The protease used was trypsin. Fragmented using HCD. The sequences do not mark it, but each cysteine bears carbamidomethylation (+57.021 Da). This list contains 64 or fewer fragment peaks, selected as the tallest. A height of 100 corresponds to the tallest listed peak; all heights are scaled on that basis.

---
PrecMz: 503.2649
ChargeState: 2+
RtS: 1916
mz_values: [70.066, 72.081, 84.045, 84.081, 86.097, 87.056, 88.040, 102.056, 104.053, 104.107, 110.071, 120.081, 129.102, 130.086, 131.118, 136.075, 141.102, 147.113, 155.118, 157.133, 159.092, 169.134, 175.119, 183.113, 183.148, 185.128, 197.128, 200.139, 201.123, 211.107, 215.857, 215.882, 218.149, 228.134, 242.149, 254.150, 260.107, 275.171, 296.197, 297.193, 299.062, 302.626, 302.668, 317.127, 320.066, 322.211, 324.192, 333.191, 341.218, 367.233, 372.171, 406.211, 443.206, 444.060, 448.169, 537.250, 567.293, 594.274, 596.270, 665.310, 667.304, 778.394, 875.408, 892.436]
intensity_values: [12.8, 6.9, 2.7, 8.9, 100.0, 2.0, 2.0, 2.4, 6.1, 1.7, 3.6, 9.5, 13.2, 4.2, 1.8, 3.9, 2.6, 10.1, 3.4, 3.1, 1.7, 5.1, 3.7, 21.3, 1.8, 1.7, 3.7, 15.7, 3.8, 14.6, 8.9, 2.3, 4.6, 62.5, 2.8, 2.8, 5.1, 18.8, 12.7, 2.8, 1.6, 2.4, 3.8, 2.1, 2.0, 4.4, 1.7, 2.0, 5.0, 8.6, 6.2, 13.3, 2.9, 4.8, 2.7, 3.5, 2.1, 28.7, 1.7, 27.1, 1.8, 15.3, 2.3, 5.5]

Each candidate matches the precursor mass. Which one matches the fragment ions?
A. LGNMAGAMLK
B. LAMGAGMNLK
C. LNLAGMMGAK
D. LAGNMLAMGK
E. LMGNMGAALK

Candidate C. A count of matched b and y ions gives 2 for A, 3 for B, 11 for C, 5 for D and 2 for E.

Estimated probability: 99%
Assignments: 86.097 = L/I immonium, 228.134 = b2, 594.274 = y6, 665.310 = y7, 275.171 = y3, 200.139 = a2, 778.394 = y8, 211.107 = b2-NH3, 406.211 = y4, 129.102 = y1-H2O, 147.113 = y1, 84.081 = K-NH3 immonium, 104.053 = M immonium, 892.436 = y9, 260.107 = internal AGM, 341.218 = b3, 218.149 = y2, 130.086 = y1-NH3, 201.123 = y2-NH3, 537.250 = y5, 157.133 = internal LA-CO, 242.149 = internal LAG, 875.408 = y9-NH3, 87.056 = N immonium, 185.128 = internal LA, 324.192 = b3-NH3